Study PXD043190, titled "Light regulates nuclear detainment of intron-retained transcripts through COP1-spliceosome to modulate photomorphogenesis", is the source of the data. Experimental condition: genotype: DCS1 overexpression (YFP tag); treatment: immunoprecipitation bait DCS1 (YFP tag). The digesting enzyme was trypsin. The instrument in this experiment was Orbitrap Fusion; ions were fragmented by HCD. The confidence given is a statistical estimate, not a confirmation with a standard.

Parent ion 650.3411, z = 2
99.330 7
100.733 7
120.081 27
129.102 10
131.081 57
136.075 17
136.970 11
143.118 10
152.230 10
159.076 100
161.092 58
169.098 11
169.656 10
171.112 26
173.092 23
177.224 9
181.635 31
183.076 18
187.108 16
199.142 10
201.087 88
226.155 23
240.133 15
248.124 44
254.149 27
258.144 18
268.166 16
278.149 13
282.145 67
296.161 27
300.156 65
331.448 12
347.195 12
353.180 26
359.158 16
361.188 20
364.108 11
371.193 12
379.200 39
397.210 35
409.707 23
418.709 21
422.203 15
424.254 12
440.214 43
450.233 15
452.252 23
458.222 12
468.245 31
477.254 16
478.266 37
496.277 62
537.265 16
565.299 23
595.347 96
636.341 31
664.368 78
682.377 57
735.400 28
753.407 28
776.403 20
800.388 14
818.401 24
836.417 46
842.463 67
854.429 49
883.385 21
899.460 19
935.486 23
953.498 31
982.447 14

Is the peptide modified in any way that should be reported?
No, none.

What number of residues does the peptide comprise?
Residues: 14.

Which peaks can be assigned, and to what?
y2 +AA 161.092
y3 +S 248.124
y4 +V 347.195
y9 842.463
b2 +EA 201.087
b3 +V 300.156
b4 +A 371.193
b5 +S 458.222
b9 854.429
b10 +V 953.498
b2-H2O 183.076
b3-H2O 282.145
b4-H2O 353.180
b5-H2O 440.214
b6-H2O 537.265
b9-H2O 836.417
b10-H2O 935.486
a2 173.092
int. VAS-H2O 240.133
int. VAS 258.144
int. PPT-H2O 278.149
int. PPT 296.161
int. PPTT 397.210
int. PPTTV 496.277
int. PPTTVV 595.347

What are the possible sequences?
EAVASPPTTVVSAA
Reliability: 0.99